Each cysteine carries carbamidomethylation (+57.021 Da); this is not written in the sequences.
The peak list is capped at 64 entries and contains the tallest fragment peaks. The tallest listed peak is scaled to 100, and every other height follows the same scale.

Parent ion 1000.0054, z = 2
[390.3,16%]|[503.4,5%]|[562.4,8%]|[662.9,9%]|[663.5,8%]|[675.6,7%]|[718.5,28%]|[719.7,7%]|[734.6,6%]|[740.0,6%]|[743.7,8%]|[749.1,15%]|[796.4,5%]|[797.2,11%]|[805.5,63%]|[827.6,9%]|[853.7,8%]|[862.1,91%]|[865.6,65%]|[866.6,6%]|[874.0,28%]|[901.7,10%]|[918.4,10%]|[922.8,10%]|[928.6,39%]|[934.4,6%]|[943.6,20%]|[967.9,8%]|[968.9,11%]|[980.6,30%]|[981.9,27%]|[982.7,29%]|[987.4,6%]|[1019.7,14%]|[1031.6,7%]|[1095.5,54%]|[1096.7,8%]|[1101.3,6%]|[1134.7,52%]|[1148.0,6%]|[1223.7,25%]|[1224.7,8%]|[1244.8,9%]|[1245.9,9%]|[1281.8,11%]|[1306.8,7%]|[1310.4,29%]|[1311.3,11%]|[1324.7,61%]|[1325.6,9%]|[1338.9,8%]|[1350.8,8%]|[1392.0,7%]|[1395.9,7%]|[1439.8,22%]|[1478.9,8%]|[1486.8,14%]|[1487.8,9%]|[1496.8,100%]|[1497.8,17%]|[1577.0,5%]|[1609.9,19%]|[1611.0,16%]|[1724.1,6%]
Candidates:
#1 LYLIGDTKDDFGGSQLEK: 0.99
Theoretical neutral mass: 1997.9946 Da
Precursor mass error: +0.8 ppm
From protein: Phosphoribosylformylglycinamidine synthase subunit PurL (purL, A6QFS7)
Position in protein: 574-591
Stretches of unproven order: S14-L16, E17-K18
Explained peaks:
[390.3,16%] [b3]|[503.4,5%] [b4]|[562.4,8%] [n/a]|[662.9,9%] [y12 2+]|[663.5,8%] [n/a]|[675.6,7%] [b6]|[718.5,28%] [y7]|[719.7,7%] [y7 iso1]|[734.6,6%] [n/a]|[740.0,6%] [y14-H2O 2+]|[743.7,8%] [n/a]|[749.1,15%] [y14 2+]|[796.4,5%] [n/a]|[797.2,11%] [n/a]|[805.5,63%] [y15 2+]|[827.6,9%] [n/a]|[853.7,8%] [n/a]|[862.1,91%] [y16 2+]|[865.6,65%] [y8]|[866.6,6%] [y8 iso1]|[874.0,28%] [n/a]|[901.7,10%] [n/a]|[918.4,10%] [n/a]|[922.8,10%] [n/a]|[928.6,39%] [n/a]|[934.4,6%] [n/a]|[943.6,20%] [y17 2+]|[967.9,8%] [n/a]|[968.9,11%] [n/a]|[980.6,30%] [y9]|[981.9,27%] [n/a]|[982.7,29%] [n/a]|[987.4,6%] [n/a]|[1019.7,14%] [b9]|[1031.6,7%] [n/a]|[1095.5,54%] [y10]|[1096.7,8%] [y10 iso1]|[1101.3,6%] [n/a]|[1134.7,52%] [b10]|[1148.0,6%] [n/a]|[1223.7,25%] [y11]|[1224.7,8%] [y11 iso1]|[1244.8,9%] [n/a]|[1245.9,9%] [n/a]|[1281.8,11%] [b11]|[1306.8,7%] [y12-H2O]|[1310.4,29%] [n/a]|[1311.3,11%] [n/a]|[1324.7,61%] [y12]|[1325.6,9%] [y12 iso1]|[1338.9,8%] [b12]|[1350.8,8%] [n/a]|[1392.0,7%] [n/a]|[1395.9,7%] [b13]|[1439.8,22%] [y13]|[1478.9,8%] [y14-H2O]|[1486.8,14%] [n/a]|[1487.8,9%] [n/a]|[1496.8,100%] [y14]|[1497.8,17%] [y14 iso1]|[1577.0,5%] [n/a]|[1609.9,19%] [y15]|[1611.0,16%] [n/a]|[1724.1,6%] [b16]

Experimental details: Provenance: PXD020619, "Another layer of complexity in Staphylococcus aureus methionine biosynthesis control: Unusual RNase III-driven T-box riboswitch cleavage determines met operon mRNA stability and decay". In terms of species, the sample is from Staphylococcus aureus subsp. aureus str. Newman. Glass-bead lysis, TCEP reduction, iodoacetamide alkylation, tryptic in-solution digest, C18 ZipTip desalting; nanoLC (20 cm C18, 180 min acetonitrile gradient) on Orbitrap Elite/Velos Pro, full scan at 60,000 resolution, top-20 CID MS/MS in ion trap. Protein digestion was performed with trypsin. Precursors were fragmented using CID. Low-resolution MS/MS; allow 0.5 m/z on fragment masses.